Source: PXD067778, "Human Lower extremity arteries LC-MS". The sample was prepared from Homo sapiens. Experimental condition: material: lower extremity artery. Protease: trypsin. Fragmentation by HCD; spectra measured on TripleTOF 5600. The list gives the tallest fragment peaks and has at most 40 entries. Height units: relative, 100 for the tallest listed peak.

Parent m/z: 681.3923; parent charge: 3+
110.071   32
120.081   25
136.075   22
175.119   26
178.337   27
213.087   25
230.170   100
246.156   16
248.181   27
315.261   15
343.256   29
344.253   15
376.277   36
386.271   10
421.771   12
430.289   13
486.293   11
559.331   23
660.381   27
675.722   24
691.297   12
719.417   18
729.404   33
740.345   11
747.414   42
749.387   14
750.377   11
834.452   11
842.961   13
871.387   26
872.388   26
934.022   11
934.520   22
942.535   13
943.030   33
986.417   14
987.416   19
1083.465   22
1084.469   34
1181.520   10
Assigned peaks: 120.081 immonium F, 230.170 cleaved tag, 376.277 y1, 386.271 b1, 486.293 y6++, 675.722 prec-NH3+++
Hits:
1. (+229.16)-RIESLNEEIAFLK(+229.16) + a sodium ion in place of a proton (+21.982 Da) (site open) | 25%
2. something else | 75%
Neutral mass: 2041.155 Da